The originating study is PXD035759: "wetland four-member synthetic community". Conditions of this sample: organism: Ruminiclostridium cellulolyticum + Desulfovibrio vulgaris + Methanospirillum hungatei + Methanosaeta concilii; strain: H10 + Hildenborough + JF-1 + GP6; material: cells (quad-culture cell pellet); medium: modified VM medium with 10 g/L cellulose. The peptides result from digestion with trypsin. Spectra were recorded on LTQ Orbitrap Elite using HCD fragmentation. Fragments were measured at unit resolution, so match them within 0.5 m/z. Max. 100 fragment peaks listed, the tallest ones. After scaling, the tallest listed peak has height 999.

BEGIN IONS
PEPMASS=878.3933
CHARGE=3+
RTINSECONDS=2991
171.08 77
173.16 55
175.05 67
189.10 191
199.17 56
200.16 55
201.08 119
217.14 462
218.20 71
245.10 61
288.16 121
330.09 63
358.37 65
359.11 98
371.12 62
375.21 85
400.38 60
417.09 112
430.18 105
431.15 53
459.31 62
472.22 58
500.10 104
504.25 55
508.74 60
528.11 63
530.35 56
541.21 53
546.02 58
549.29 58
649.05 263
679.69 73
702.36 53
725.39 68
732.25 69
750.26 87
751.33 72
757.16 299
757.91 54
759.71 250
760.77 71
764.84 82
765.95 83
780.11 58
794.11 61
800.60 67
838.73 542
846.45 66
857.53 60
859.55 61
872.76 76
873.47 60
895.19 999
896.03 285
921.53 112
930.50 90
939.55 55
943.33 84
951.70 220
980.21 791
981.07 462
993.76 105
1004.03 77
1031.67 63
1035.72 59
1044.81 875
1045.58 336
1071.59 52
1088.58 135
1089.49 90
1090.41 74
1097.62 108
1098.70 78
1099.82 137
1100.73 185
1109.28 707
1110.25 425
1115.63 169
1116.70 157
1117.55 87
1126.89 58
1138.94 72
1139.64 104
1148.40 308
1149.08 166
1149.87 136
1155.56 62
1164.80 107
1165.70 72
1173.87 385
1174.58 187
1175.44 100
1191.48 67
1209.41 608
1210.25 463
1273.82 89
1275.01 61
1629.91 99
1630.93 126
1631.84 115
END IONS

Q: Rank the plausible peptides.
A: SEAEEEGILYTDFESDRNEMLR
Estimated confidence: confident, 99%

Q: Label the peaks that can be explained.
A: 175.05: y(1), 189.10: a(2), 199.17: b(2)-H2O, 217.14: b(2), 288.16: y(2) or b(3), 417.09: b(4), 528.11: b(5)-H2O, 530.35: y(4)-H2O, 546.02: b(5), 649.05: y(10)^2, 732.25: b(7), 757.16: y(12)^2, 838.73: y(13)^2, 895.19: y(14)^2, 930.50: a(9), 951.70: y(15)^2, 980.21: y(16)^2, 1044.81: y(17)^2, 1109.28: y(18)^2, 1173.87: y(19)^2 or b(20)^2, 1209.41: y(20)^2, 1273.82: y(21)^2

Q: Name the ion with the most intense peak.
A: The identity of the m/z 895.19 peak is y(14)^2: the last 14 residues (LYTDFESDRNEMLR), charge 2+.

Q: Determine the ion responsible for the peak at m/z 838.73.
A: The m/z 838.73 peak is y(13)^2, meaning the last 13 residues (YTDFESDRNEMLR), charge 2+.